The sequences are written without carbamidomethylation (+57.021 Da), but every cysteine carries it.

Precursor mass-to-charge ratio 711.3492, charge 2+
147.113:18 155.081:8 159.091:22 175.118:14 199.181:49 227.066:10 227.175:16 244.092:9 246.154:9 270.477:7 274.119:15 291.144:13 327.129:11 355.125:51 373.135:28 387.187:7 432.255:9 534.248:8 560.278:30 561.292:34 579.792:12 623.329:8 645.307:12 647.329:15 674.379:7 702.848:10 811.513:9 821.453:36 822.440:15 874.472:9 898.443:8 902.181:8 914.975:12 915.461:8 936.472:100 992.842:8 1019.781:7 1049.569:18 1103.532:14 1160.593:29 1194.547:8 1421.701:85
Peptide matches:
- EDQIDFLEERK - 0.99
Molecular formula: C61H96N16O23 | Theoretical neutral mass: 1420.6834 Da | Precursor mass error: +0.3 ppm | Explained intensity: 45% | Bonds covered: 7 of 10 | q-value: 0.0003 | From protein: Heat shock protein 90 (hsp-90, Q18688) | Location: 180-190 | Species: Caenorhabditis elegans | Precursor neutral mass: 1420.684 Da | Residues whose order the peaks leave open: E1-Q3, E9-R10
Fragment assignments: 147.113 is y1 | 227.066 is b2-H2O | 244.092 is DQ internal | 355.125 is b3-H2O | 373.135 is b3 | 432.255 is y3 | 561.292 is y4 | 674.379 is y5 | 702.848 is precursor-NH3^2 | 821.453 is y6 | 936.472 is y7 | 1049.569 is y8 | 1160.593 is y9-NH3

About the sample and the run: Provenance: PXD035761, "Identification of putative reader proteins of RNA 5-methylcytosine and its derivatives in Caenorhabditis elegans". The sample is from Caenorhabditis elegans. The sample: material: whole worm lysate, RNA bait pulldown; time: gravid adult; medium: NGM plates with E. coli HB101. The peptides result from digestion with trypsin. Measurements were performed with Q Exactive as the instrument. Fragment m/z values are singly charged equivalents where a charge could be assigned, and as recorded otherwise.